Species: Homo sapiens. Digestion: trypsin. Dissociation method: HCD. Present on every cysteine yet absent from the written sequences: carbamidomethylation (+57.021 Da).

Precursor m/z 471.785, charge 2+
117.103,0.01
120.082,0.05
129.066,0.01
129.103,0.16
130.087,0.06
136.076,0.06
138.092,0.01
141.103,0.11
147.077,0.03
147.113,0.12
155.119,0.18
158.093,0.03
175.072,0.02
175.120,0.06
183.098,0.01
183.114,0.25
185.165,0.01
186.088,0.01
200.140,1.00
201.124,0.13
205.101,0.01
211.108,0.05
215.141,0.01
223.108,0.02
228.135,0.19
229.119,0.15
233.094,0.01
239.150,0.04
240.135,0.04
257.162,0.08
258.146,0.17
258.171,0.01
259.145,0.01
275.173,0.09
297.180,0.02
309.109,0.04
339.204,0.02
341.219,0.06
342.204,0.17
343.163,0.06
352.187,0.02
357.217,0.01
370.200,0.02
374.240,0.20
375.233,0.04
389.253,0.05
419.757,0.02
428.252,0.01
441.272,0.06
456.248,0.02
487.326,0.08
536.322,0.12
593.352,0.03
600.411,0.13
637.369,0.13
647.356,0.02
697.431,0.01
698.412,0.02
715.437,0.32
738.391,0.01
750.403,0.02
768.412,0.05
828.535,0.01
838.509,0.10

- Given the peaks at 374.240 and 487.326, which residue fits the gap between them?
  gap=113.086; residue=leucine or isoleucine (L/I); residue mass=113.084

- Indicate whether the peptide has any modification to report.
  Yes, record deamidation on N3.

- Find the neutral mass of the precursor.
  The m/z less the proton mass (1.00728), all multiplied by 2, is 941.555 Da.

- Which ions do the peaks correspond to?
  y1 (147.11), y2 (275.17), y3 (374.24), y4 (487.33), y5 (600.41), y6 (715.44), b2 (228.14), b3 (343.16), b4 (456.25), y1-H2O (129.10), y1-NH3 (130.09), y2-H2O (257.16), y2-NH3 (258.15), y3-NH3 (357.22), y6-NH3 (698.41), b2-NH3 (211.11), a2 (200.14), a4 (428.25), internal IN(deam)-CO (201.12), internal IN(deam) (229.12), internal IVQ (341.22), internal IN(deam)L (342.20), internal N(deam)LIV (441.27)

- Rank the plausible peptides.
  * NIN(deam)LIVQK | 99%

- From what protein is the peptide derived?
  AP-1 complex subunit beta-1 (AP1B1, Q10567), residues 305 to 312 (not unique: other genes encoding it, 1).